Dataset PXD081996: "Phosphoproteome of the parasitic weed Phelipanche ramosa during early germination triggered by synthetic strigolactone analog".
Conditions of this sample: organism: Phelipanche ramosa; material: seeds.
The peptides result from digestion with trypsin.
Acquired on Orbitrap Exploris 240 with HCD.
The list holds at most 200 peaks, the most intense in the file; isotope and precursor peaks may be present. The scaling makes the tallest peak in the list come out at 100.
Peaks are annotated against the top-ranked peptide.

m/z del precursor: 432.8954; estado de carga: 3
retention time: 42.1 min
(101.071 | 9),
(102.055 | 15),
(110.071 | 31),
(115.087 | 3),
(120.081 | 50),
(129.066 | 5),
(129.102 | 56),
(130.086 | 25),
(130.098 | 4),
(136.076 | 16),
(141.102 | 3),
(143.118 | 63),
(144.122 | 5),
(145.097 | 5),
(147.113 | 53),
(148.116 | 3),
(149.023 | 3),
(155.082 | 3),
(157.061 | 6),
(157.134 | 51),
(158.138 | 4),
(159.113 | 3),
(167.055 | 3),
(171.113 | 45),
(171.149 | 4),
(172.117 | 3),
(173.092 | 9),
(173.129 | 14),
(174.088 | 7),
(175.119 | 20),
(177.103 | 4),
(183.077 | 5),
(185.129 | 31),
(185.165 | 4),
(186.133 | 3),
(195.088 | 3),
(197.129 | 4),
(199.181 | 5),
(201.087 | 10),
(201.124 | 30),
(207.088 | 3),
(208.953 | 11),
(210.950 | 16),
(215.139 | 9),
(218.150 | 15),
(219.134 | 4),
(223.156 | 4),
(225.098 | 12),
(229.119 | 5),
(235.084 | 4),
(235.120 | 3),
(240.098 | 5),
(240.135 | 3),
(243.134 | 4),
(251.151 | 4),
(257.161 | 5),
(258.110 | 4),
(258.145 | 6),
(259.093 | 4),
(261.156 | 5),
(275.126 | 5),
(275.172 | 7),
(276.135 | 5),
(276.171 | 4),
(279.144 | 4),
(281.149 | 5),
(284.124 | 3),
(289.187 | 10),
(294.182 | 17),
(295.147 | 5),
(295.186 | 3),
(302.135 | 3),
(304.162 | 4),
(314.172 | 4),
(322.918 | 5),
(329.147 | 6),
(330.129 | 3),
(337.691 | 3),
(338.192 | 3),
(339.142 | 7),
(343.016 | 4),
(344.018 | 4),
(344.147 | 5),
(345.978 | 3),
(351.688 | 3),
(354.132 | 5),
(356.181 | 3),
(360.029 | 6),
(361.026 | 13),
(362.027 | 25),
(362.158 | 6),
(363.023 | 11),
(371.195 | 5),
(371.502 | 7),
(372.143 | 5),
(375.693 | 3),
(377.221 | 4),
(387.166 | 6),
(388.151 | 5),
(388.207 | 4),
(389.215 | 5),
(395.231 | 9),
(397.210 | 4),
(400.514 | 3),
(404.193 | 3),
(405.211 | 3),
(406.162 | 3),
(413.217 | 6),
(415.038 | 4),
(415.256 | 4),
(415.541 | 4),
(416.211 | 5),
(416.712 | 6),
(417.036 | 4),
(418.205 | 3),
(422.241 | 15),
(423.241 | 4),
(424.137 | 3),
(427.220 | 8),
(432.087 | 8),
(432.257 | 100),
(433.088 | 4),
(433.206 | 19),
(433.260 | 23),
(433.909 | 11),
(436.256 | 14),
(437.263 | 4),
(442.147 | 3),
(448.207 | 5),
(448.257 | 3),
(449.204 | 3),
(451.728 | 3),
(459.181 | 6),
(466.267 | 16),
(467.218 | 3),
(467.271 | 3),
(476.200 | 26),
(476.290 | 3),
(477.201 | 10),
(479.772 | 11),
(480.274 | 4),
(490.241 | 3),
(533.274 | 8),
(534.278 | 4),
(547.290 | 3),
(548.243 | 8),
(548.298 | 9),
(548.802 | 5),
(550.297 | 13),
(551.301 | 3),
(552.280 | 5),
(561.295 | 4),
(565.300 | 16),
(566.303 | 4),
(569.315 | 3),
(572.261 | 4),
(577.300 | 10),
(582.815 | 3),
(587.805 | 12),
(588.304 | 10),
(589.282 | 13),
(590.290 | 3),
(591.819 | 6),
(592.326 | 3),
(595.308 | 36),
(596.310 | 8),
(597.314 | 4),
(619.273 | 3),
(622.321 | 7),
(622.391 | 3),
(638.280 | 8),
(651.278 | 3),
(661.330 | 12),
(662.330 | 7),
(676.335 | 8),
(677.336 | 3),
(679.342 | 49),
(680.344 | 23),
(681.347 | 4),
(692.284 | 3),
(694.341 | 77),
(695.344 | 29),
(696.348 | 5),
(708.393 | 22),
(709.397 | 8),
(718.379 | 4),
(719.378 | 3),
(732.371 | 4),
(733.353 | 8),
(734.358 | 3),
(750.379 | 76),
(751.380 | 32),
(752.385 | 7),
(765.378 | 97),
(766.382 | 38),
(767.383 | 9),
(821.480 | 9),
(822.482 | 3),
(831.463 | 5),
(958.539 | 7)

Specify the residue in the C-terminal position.
Lysine, written K.

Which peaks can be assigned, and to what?
147.113 y_1 +K, 294.182 y_2 +F, 395.231 y_3 +T, 466.267 y_4 +A, 595.308 y_5 +E, 708.393 y_6 +I, 821.480 y_7 +I, 958.539 y_8 +H, 479.772 y_8^2+, 548.298 y_9^2+ +H, 591.819 y_10^2+ +S, 339.142 b_3 +NSH, 476.200 b_4 +H, 589.282 b_5 +I, 295.147 b_5^2+, 351.688 b_6^2+ +I, 416.211 b_7^2+ +E, 451.728 b_8^2+ +A, 129.102 y_1-H2O, 130.086 y_1-NH3, 276.171 y_2-H2O, 377.221 y_3-H2O, 448.257 y_4-H2O, 577.300 y_5-H2O, 582.815 y_10-H2O^2+, 572.261 b_5-NH3, 174.088 a_2, 448.207 a_4, 427.220 precursor-NH3^3+, 284.124 int(EAT-H2O), 302.135 int(EAT), 314.172 int(IEA), 344.147 int(SHH-H2O), 362.158 int(SHH), 388.207 int(HHI), 449.204 int(EATF), 102.055 immonium E, 110.071 immonium H, 120.081 immonium F, 148.116 y_1 13C, 295.186 y_2 13C, 467.271 y_4 13C, 477.201 b_4 13C, 480.274 y_8^2+ 13C, 548.802 y_9^2+ 13C, 590.290 b_5 13C, 592.326 y_10^2+ 13C, 596.310 y_5 13C, 597.314 y_5 13C2, 709.397 y_6 13C, 822.482 y_7 13C

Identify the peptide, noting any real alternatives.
{"NSHHIIEATFK": "99%"}

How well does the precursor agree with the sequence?
Computed m/z 432.8947, giving +1.6 ppm error.

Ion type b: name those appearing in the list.
b3, b4, b5, b6, b7 and b8.

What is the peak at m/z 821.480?
The ion y_7 gives the peak at m/z 821.480; it corresponds to the last 7 residues (IIEATFK), charge 1+.